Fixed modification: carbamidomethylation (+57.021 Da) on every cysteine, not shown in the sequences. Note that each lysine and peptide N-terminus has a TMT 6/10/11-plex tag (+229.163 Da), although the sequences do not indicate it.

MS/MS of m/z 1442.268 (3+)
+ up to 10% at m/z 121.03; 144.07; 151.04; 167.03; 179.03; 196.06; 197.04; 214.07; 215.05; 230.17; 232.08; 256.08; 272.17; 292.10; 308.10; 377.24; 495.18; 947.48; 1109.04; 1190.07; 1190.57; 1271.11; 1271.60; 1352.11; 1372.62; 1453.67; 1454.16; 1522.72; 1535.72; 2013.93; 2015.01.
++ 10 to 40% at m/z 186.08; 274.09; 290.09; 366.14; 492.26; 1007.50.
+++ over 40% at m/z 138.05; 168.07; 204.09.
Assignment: FDPVTGEVN[Glycan:HexNAc4Hex5NeuAc2NeuGc1]STYPR via the M+2 peak
Certainty: 0.90
Chemical formula: C173[13C]4H277N26[15N]O96
Theoretical neutral mass: 4321.7728 Da
Explained intensity: 86%
Cleavages seen: 3 of 13
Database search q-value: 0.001
Observed mass: 4323.782 Da (M+2 peak)
Stretches of unproven order: P3-Y12, P13-R14
Interpreted peaks:
272.17	y2
377.24	b1
492.26	b2
1522.72	b12-NH3
138.05	oxonium HexNAc fragment
144.07	oxonium HexNAc fragment
168.07	oxonium HexNAc-2H2O
186.08	oxonium HexNAc-H2O
204.09	oxonium HexNAc
274.09	oxonium NeuAc-H2O
290.09	oxonium NeuGc-H2O
292.10	oxonium NeuAc
308.10	oxonium NeuGc
366.14	oxonium HexHexNAc
1007.50	Y1²⁺
1109.04	Y2²⁺
1190.07	Y3²⁺
1271.11	Y4²⁺
1352.11	Y5²⁺
230.17	cleaved tag
1190.57	Y3²⁺ isotope
1271.60	Y4²⁺ isotope

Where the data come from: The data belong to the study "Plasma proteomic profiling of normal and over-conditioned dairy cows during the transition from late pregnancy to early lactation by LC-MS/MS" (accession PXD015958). The material is from Bos taurus. The study asks how the plasma proteome of dairy cows changes during the transition from late pregnancy to early lactation, and whether it differs between over-conditioned (high body condition score) and normal cows. Plasma from 5 cows per group at days -49, +7 and +21 relative to calving was measured by TMT 10plex quantitative proteomics, with a pooled internal standard in each plex. The sample: strain: Holstein; material: blood plasma. Protease: trypsin. The experiment used Q Exactive Plus as its mass spectrometer.